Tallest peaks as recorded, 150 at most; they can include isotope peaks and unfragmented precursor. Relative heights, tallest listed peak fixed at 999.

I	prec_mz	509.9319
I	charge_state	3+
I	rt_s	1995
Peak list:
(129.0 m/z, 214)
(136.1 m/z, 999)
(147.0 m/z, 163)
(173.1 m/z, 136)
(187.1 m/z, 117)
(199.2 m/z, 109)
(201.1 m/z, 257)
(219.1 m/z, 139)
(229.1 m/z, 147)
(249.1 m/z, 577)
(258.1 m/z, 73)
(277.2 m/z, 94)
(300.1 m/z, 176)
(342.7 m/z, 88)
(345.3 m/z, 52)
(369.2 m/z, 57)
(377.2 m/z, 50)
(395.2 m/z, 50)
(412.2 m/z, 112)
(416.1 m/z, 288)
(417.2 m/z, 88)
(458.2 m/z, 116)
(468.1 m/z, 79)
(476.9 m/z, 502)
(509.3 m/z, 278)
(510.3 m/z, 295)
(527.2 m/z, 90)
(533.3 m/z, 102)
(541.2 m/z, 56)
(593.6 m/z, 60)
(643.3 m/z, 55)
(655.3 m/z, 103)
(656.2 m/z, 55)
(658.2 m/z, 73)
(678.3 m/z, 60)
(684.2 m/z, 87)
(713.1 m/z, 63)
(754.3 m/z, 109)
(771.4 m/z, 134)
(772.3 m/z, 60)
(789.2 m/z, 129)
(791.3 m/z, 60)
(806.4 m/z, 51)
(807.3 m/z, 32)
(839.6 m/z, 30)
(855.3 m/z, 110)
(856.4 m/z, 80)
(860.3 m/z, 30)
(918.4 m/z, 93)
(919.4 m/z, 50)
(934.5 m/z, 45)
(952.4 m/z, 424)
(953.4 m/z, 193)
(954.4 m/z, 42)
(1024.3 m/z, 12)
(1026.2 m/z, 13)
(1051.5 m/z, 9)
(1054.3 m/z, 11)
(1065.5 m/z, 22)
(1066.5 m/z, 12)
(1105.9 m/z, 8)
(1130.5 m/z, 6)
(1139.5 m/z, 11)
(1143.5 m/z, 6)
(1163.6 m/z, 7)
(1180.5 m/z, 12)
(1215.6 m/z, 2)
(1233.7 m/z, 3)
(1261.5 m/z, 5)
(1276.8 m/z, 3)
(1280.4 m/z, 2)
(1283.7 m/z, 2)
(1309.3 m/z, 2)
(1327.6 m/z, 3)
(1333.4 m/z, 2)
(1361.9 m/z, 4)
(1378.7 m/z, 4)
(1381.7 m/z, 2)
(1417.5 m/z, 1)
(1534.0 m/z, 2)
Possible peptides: {"YLADLPTVQDHQK": "99%"}
PTMs: none; Monoisotopic mass: 1526.7729 Da; Bonds covered: 8 of 12; Measured neutral mass: 1526.774 Da; Order taken from the database: Y1-L2, A3-D4, V8-Q9, H11-Q12
Matched peaks:
y1 +K: 147.0
y3 +HQ: 412.2
y4 +D: 527.2
y6 +VQ: 754.3
y7 +T: 855.3
y8 +P: 952.4
y8++: 476.9
y9 +L: 1065.5
y9++: 533.3
b2 +YL: 277.2
b12: 1381.7
y1-H2O: 129.0
y2-NH3: 258.1
y3-NH3: 395.2
y8-H2O: 934.5
a2: 249.1
y5 or b6-H2O: 655.3
imm. Y: 136.1
y8 isotope: 953.4
y9 isotope: 1066.5

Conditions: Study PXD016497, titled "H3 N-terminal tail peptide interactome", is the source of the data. The sample was obtained from Xenopus laevis. Conditions of this sample: material: egg extract; extract: biotinylated H3.3 N-terminal tail peptide pull-down, streptavidin beads. Proteolysis was carried out with trypsin. The peptide ions were fragmented by HCD; the mass spectrometer was Orbitrap Fusion. MS2 resolution: low (0.5 m/z tolerance).